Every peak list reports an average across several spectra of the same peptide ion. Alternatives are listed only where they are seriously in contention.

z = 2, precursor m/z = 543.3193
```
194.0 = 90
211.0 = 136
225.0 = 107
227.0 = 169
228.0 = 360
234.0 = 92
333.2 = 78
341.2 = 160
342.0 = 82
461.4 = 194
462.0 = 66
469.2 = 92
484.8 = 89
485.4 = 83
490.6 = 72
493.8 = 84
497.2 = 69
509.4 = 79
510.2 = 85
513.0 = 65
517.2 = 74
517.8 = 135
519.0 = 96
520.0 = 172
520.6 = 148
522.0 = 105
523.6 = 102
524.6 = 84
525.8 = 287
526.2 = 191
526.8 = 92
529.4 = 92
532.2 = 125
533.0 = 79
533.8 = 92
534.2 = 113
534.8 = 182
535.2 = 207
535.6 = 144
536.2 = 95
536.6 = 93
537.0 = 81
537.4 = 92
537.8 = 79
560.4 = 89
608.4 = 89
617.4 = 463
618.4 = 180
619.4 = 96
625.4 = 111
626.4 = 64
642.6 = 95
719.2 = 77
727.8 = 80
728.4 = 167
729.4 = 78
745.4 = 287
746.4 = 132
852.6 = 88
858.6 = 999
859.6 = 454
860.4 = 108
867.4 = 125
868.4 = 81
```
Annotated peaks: 858.6 [y8] | 617.4 [y6] | 859.6 [y8 iso1] | 228.0 [b2] | 745.4 [y7] | 461.4 [y4] | 526.2 [b5] | 618.4 [y6 iso1] | 728.4 [y7-NH3] | 341.2 [b3] | 211.0 [b2-NH3] | 746.4 [y7 iso1] | 534.2 [prec-H2O++] | 625.4 [b6] | 469.2 [b4] | 234.0 [y2] | 608.4 [b6-NH3] | 560.4 [y5] | 852.6 [b8] | 493.8 [y9++] | 509.4 [b5-NH3] | 729.4 [y7-NH3 iso1] | 333.2 [y3]
First choice: VQLQGVQVSK
Conf.: confident, 99%
Elemental formula: C47H84N14O15
Calculated monoisotopic mass: 1084.6241 Da
Explained intensity: 52%

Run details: The sample material stems from Danio rerio. MS/MS fragmentation: CID. Fragment tolerance: 0.5 m/z.